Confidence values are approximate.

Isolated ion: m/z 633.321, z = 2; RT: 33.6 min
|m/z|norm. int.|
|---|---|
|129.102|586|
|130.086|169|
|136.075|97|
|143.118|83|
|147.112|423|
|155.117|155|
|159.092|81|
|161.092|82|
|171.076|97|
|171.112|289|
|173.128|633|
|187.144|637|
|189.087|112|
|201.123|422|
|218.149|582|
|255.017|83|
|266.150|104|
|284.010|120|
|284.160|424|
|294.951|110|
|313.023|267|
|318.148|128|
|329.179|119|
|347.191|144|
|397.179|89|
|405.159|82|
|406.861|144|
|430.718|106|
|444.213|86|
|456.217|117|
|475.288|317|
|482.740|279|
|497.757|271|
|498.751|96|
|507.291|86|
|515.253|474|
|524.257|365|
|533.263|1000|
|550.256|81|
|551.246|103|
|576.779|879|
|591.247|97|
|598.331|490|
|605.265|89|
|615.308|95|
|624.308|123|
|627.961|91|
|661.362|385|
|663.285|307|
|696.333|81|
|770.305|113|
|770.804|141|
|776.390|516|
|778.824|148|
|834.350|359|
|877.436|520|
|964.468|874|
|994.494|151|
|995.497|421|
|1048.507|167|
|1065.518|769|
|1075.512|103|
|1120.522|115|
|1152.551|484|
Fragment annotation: y1-H2O+ 129.102, y1-NH3+ 130.086, y1+ 147.112, Imm-W 159.092, internal ST-CO 161.092, internal ST-H2O 171.076, a2+ 173.128, internal ST 189.087, b2+ 201.123, y2+ 218.149, b3-H2O+ 284.160, y3-H2O+ 329.179, y3+ 347.191, internal TSTD 405.159, y4+ 475.288, y8++ 482.740, y9-H2O++ 524.257, y9++ 533.263, y10++ 576.779, y5+ 661.362, y6+ 776.390, y7+ 877.436, y8+ 964.468, y9+ 1065.518, y10+ 1152.551
Top hit: LSTSTDWKEAK
Conf.: firm
Chemical formula: C55H88N14O20
Monoisotopic mass: 1264.6299 Da
Bonds covered: 10 of 10
Protein: ADP-ribose glycohydrolase MACROD1 (MACROD1, Q9BQ69)
Species: Homo sapiens
Observed mass: 1264.627 Da

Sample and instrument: In terms of species, the sample is from Homo sapiens. Frag. method: HCD.